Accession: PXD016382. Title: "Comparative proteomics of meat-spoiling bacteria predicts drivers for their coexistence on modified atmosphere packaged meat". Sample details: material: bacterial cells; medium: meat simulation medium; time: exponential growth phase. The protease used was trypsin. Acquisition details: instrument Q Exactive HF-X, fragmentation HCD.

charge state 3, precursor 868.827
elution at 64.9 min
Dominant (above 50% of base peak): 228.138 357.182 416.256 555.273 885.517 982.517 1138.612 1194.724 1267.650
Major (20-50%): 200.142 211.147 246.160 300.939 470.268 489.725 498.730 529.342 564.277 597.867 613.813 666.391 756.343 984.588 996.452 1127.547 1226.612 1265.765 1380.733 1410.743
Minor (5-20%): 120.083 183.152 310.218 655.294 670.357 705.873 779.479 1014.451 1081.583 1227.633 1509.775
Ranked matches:
1) HSTGGVGDTTTLVLAPLVGALDIPTAK (prob. 90%)
Modified residues: none; Elemental formula: C115H194N30O38; Monoisotopic mass: 2603.4170 Da; Share of listed intensity explained: 65%; Cleavages seen: 8 of 26; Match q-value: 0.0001
Interpreted peaks: y4 (416.256); y5 +I (529.342); y9 (885.517); y10 +V (984.588); y12 +PL (1194.724); y12^2 (597.867); y13 +A (1265.765); b12 (1127.547); b12^2 (564.277); b13 +V (1226.612); b13^2 (613.813); b14^2 +L (670.357); b15 +A (1410.743); b15^2 (705.873); y2-H2O (200.142); b11-H2O (996.452); b11-H2O^2 (498.730); b12-H2O^2 (555.273); internal PL-CO (183.152); internal PL (211.147); internal VGA (228.138); internal PLV (310.218); internal GALD (357.182)